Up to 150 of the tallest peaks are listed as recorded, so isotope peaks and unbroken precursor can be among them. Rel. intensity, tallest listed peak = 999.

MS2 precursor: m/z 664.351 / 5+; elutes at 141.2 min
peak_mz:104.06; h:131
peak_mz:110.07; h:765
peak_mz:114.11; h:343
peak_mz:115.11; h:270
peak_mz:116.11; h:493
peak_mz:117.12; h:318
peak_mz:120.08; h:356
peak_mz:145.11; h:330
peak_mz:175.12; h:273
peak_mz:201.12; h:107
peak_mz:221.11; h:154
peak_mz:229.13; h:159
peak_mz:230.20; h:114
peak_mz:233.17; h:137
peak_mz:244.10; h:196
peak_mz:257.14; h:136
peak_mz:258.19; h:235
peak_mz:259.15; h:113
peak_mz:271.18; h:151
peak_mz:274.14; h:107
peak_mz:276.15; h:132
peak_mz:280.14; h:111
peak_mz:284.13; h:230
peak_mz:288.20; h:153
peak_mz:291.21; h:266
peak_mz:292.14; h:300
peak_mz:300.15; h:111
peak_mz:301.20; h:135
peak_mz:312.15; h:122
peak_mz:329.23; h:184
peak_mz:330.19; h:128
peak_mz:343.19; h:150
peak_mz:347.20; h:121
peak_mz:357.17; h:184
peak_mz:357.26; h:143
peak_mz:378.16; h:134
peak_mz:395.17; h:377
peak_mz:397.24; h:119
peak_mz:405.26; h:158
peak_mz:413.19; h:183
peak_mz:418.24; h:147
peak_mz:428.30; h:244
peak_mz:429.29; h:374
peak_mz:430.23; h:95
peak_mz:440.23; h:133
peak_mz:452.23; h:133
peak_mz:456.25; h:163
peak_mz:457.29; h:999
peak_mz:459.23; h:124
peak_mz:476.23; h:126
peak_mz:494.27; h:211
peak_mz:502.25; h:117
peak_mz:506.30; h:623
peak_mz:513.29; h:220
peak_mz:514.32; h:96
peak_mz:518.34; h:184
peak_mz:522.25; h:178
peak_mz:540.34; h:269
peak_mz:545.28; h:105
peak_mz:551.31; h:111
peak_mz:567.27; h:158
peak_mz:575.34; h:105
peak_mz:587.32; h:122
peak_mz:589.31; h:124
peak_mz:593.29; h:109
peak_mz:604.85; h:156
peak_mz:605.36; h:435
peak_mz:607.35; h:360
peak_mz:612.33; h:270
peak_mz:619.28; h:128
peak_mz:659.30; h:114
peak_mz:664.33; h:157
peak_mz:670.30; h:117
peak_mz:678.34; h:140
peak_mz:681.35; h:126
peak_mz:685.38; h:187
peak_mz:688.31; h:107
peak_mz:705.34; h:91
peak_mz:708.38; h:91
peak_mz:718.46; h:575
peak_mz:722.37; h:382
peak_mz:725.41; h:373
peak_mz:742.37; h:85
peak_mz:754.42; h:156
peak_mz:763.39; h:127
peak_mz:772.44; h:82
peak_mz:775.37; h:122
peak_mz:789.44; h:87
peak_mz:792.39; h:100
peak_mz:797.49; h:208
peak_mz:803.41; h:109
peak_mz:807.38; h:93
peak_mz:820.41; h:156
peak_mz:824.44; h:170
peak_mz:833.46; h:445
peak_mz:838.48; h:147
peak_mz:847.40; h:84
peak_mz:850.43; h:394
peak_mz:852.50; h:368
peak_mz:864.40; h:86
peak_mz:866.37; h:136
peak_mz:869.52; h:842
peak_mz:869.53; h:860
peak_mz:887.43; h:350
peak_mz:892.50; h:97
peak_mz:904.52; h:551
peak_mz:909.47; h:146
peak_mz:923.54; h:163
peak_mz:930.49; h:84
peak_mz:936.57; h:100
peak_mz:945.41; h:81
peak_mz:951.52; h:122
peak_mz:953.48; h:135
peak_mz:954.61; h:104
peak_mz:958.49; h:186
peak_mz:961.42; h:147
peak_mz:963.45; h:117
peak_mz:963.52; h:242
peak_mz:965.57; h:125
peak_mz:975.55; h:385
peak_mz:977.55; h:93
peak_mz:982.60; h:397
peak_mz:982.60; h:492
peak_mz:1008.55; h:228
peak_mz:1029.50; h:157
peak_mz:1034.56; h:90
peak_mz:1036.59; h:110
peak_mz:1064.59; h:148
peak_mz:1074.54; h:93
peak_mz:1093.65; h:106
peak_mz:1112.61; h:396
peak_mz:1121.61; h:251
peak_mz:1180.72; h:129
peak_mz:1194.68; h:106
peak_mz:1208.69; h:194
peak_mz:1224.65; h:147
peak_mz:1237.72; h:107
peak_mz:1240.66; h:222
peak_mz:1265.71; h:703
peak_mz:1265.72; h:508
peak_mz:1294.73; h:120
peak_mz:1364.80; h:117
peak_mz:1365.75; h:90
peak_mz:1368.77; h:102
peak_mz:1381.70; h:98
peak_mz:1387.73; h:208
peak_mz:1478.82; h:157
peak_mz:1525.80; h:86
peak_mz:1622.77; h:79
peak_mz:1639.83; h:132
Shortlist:
#1 [iTRAQ4plex]-IVALRGDLPEGMENPGHFQHAADLVAFIR [very strong, 99%]
Theoretical neutral mass: 3316.7261 Da
Cleavages seen: 19 of 28
Neutral mass: 3316.719 Da
Order taken from the database: L4-D7, M12-E13, P15-H17, A22-D23, A26-F27, I28-R29
Peak labels:
ion	m/z
imm H	110.07
reporter ion	114.11
reporter ion	115.11
reporter ion	116.11
reporter ion	117.12
imm F	120.08
a1	230.20
b1	258.19
y2-NH3	271.18
int. HAA	280.14
y2	288.20
int. PGH	292.14
b2	357.26
int. HFQ	413.19
y3-NH3	418.24
b3	428.30
y4	506.30
b9++	540.34
int. PGHFQ	567.27
b10++	604.85
y5	605.36
y11-NH3++	612.33
y12-H2O++	685.38
y6	718.46
b13++	763.39
b14++	820.41
b7-NH3	852.50
b7	869.53
y8	904.52
a8	954.61
b8-NH3	965.57
y9	975.55
b8	982.60
y10	1112.61
b10	1208.69
a11	1237.72
y11	1240.66
b11	1265.72
y12	1387.73
b13	1525.80
b14	1639.83
Probable second peptide in the scan: [iTRAQ4plex]-LAQPMSDAALQDLFATR (3+), giving b2 329.23, y3 347.20, b3 457.29, y5 607.35, b7 887.43, y8 963.52, b9 1029.50

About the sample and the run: Source species: Acidithiobacillus ferrooxidans ATCC 53993. Sample conditions: strain: ATCC 53993; material: cells; itraq mix: control (114), adapted to 100 mM CdSO4 (115), 60 min shock in 75 mM CdSO4 (116). Enzyme: trypsin. Spectra from TripleTOF 5600.